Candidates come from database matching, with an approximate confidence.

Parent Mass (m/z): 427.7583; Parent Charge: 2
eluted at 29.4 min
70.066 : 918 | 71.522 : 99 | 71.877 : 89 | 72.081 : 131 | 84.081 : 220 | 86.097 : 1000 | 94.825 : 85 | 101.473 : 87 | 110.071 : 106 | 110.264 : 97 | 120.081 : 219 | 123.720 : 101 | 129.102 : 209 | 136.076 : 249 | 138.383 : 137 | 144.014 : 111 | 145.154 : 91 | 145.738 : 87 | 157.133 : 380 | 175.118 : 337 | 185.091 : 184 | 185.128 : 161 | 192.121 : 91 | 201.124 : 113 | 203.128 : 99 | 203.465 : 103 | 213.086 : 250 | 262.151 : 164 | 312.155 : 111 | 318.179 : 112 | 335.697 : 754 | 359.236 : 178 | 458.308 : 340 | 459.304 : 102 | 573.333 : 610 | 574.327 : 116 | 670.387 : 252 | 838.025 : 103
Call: LAPDVIAR - near certain, 99%
Mass error: -0.1 ppm
Matched intensity: 65%
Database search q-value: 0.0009
Measured neutral mass: 853.502 Da
Fragment matches:
70.066 : 918 immonium P | 71.522 : 99 none | 71.877 : 89 none | 72.081 : 131 immonium V | 84.081 : 220 none | 86.097 : 1000 immonium L/I | 94.825 : 85 none | 101.473 : 87 none | 110.071 : 106 none | 110.264 : 97 none | 120.081 : 219 none | 123.720 : 101 none | 129.102 : 209 none | 136.076 : 249 none | 138.383 : 137 none | 144.014 : 111 none | 145.154 : 91 none | 145.738 : 87 none | 157.133 : 380 a2 | 175.118 : 337 y1 | 185.091 : 184 int(PD-CO) | 185.128 : 161 b2 | 192.121 : 91 none | 201.124 : 113 none | 203.128 : 99 none | 203.465 : 103 none | 213.086 : 250 int(PD) | 262.151 : 164 none | 312.155 : 111 int(PDV) | 318.179 : 112 none | 335.697 : 754 y6++ | 359.236 : 178 y3 | 458.308 : 340 y4 | 459.304 : 102 none | 573.333 : 610 y5 | 574.327 : 116 none | 670.387 : 252 y6 | 838.025 : 103 none

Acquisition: The material is from Aspergillus brasiliensis CBS 101740. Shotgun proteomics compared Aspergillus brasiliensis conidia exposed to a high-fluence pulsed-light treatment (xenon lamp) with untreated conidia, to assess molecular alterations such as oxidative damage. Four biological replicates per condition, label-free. The proteins underwent trypsin digestion. Instrument of acquisition: Q Exactive HF.